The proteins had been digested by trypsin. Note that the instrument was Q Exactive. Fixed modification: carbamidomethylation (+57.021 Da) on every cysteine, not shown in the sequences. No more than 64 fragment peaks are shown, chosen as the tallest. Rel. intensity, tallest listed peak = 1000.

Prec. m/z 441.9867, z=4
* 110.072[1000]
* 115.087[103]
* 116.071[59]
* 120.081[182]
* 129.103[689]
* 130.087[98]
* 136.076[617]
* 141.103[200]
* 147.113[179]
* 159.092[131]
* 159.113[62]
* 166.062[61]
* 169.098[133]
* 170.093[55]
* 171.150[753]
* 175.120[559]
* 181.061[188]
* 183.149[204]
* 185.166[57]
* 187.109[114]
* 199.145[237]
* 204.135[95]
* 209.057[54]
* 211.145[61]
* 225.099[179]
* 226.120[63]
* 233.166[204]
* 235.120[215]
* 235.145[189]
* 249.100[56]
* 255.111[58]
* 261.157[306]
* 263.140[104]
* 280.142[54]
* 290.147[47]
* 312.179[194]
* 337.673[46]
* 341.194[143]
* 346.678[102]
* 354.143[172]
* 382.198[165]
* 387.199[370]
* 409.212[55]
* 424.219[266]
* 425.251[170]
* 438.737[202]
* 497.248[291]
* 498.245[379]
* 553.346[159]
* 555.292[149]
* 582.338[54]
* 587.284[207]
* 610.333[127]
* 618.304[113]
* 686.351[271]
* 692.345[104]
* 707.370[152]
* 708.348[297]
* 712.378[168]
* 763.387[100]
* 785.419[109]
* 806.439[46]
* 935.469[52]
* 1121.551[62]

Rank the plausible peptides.
1. APIKPHWVQPSHPDR, probability 0.99

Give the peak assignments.
110.07 = immonium H; 141.10 = a2; 159.09 = immonium W; 169.10 = b2; 175.12 = y1; 290.15 = y2; 387.20 = y3; 708.35 = y6; 935.47 = y8; 1121.55 = y9